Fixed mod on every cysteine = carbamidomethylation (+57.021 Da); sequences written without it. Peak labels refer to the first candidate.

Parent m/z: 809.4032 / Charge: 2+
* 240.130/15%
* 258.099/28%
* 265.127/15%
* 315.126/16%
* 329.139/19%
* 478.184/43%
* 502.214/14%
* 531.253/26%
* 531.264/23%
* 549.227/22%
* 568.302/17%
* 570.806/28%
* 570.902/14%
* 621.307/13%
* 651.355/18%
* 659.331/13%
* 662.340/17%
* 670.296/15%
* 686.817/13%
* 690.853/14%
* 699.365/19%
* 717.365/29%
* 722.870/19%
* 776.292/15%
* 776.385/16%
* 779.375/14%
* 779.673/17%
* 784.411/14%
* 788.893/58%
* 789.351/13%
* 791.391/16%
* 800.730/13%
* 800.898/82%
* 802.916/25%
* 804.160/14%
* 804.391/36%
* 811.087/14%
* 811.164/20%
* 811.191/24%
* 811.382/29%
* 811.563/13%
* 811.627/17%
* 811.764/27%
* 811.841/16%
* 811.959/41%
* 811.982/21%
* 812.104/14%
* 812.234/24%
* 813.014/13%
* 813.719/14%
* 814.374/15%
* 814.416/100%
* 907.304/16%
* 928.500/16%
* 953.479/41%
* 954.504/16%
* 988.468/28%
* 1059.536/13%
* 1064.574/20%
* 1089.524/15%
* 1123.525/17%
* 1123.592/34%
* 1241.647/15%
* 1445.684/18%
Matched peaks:
m/z 531.264: y5
m/z 717.365: y7
m/z 814.416: y8
m/z 570.806: y11++
m/z 699.365: y13++
m/z 478.184: b4
m/z 549.227: b5
m/z 804.391: b7
m/z 988.468: b9
m/z 621.307: b12++
m/z 686.817: b13++
m/z 953.479: y9-NH3
m/z 1123.592: y11-NH3
m/z 690.853: y13-NH3++
m/z 800.898: prec-NH3++
m/z 315.126: internal GQE
m/z 329.139: internal QEA
Best match: YGQEAVRPSVGPMAR
P(correct): 0.99
Explained intensity: 39% | Cleavages seen: 9 of 14 | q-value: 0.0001 | Measured neutral mass: 1616.792 Da | Peptide ends: one end was not made by the enzyme

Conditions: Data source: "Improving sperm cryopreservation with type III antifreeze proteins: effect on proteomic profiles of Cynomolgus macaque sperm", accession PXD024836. Sample conditions: organism: Macaca fascicularis; material: sperm. Digestion: trypsin. MS used: timsTOF Pro.